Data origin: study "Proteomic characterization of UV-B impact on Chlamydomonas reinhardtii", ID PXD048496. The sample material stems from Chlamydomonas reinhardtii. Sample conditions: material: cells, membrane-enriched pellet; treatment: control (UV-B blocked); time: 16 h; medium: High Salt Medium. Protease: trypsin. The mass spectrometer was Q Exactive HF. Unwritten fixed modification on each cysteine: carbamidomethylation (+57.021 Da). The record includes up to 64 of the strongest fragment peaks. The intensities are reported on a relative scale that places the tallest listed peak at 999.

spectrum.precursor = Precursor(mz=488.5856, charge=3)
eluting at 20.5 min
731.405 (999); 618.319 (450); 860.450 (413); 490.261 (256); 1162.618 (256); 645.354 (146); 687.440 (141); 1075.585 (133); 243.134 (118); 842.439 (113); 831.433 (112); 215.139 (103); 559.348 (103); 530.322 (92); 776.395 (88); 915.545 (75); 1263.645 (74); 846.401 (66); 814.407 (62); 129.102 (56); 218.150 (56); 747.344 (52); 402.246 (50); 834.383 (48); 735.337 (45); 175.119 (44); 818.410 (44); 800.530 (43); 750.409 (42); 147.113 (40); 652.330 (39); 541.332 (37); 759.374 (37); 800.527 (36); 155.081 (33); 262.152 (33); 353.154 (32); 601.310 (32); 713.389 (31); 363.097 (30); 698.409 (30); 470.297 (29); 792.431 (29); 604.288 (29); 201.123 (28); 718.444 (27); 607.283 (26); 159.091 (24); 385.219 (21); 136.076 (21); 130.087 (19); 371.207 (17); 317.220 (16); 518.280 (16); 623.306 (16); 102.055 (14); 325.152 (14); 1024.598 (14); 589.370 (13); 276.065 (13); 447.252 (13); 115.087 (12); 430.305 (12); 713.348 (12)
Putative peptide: EATSCDLKELVAK
Estimated probability: 99%
Molecular formula: C61H106N16O23S; Monoisotopic mass: 1462.7337 Da; Matched intensity: 23%; Cleavages seen: 11 of 12; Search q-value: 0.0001; From protein: Small ribosomal subunit protein eS1 (CHLREDRAFT_168484, A8HS48); Taxon: Chlamydomonas reinhardtii; Neutral mass: 1462.735 Da; Order not shown by the fragments: E1-A2
Interpreted peaks: 147.113 y1, 218.150 y2, 317.220 y3, 430.305 y4, 559.348 y5, 687.440 y6, 800.527 y7, 915.545 y8, 1075.585 y9, 1162.618 y10, 1263.645 y11, 129.102 y1-H2O, 130.087 y1-NH3, 201.123 y2-NH3, 541.332 y5-H2O, 102.055 a1, 363.097 internal SCD, 470.297 internal KELV